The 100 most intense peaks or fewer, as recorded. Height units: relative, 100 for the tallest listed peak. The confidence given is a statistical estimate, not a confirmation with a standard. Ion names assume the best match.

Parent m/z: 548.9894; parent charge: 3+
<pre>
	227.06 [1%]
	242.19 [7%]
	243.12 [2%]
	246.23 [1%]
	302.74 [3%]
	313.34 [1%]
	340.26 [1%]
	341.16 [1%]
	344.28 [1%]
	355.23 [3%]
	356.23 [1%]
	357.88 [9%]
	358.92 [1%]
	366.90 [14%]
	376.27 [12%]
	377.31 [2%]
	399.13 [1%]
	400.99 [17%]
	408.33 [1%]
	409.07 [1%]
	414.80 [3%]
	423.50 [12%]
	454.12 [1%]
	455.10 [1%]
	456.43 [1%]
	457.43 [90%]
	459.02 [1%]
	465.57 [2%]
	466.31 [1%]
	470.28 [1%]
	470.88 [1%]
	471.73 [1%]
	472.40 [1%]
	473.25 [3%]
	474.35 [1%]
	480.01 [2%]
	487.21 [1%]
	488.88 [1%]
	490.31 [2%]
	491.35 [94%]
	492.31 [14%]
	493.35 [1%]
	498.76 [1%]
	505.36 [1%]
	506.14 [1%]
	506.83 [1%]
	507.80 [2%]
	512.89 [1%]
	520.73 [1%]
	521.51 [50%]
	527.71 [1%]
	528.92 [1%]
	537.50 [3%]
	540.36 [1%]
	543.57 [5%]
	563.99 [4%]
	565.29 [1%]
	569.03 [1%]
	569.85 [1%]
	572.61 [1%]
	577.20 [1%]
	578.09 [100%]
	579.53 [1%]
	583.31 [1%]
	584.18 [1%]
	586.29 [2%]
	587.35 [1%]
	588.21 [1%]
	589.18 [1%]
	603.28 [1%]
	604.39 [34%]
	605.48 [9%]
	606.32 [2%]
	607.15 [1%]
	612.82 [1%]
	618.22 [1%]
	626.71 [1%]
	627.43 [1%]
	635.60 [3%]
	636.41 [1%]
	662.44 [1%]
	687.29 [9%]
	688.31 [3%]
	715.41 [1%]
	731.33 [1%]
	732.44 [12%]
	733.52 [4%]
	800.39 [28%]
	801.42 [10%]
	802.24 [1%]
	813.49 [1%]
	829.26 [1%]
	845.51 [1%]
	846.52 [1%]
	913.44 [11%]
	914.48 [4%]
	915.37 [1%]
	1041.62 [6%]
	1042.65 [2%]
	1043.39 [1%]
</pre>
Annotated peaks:
| m/z | ion |
|---|---|
| 376.27 | y1 +K(+229.16) |
| 491.35 | y2 +D |
| 604.39 | y3 +I |
| 302.74 | y3^2 |
| 732.44 | y4 +Q |
| 366.90 | y4^2 |
| 423.50 | y5^2 +L |
| 687.29 | b4 |
| 800.39 | b5 +L |
| 400.99 | b5^2 |
| 913.44 | b6 +L |
| 457.43 | b6^2 |
| 1041.62 | b7 +Q |
| 521.51 | b7^2 |
| 578.09 | b8^2 +I |
| 635.60 | b9^2 +D |
| 473.25 | y2-18 |
| 377.31 | y1 M+1 |
| 474.35 | y2-18 M+1 |
| 492.31 | y2 M+1 |
| 605.48 | y3 M+1 |
| 688.31 | b4 M+1 |
| 733.52 | y4 M+1 |
| 801.42 | b5 M+1 |
| 914.48 | b6 M+1 |
| 1042.65 | b7 M+1 |
First choice: (+229.16)-DNEVLLQIDK(+229.16)
How sure: 0.99
Alternatives: none in contention
Mods: a TMT 6/10/11-plex tag on the N-terminus and a TMT 6/10/11-plex tag on K10 | Matched intensity: 86% | Backbone bonds with an ion: 6 of 9 | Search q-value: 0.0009 | Neutral mass: 1643.946 Da | Residues whose order the peaks leave open: D1-V4

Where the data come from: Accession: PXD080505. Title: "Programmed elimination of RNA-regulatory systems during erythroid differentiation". The study's record names Homo sapiens and Mus musculus. Protease used: trypsin. Fragment ions were generated by CID. Low-resolution MS/MS; allow 0.5 m/z on fragment masses.